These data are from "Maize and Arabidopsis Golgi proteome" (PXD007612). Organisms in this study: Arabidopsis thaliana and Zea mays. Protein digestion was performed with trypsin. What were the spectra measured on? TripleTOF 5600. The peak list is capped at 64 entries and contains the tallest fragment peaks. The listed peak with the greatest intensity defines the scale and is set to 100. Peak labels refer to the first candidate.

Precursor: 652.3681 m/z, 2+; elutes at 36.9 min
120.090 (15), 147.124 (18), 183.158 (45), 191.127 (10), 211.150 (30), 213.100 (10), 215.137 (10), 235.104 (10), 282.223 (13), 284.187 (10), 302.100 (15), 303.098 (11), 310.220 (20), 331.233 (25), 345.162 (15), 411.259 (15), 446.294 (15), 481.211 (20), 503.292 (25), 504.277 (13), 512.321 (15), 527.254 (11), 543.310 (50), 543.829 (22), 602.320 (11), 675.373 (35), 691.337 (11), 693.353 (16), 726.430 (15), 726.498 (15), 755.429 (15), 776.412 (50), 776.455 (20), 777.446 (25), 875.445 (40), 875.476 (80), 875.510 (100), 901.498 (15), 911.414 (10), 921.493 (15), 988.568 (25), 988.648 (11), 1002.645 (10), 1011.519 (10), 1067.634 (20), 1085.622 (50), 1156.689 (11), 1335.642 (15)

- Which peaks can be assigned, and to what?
  y3	331.233
int(PIVT)	411.259
y5	503.292
y11++	543.310
y7	675.373
y8	776.412
y9	875.476
y10	988.568
y11-H2O	1067.634
y11	1085.622
y12	1156.689

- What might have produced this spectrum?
  FAPIVTTAGDAIK [secure, 99%]

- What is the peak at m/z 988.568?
  m/z 988.568 = y10; the last 10 residues (IVTTAGDAIK), charge 1+.

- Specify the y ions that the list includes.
  y3, y5, y7, y8, y9, y10, y11 and y12.

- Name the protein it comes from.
  Glycosyltransferase (a4, Q5QPY4, Zea mays), residues 37 to 49.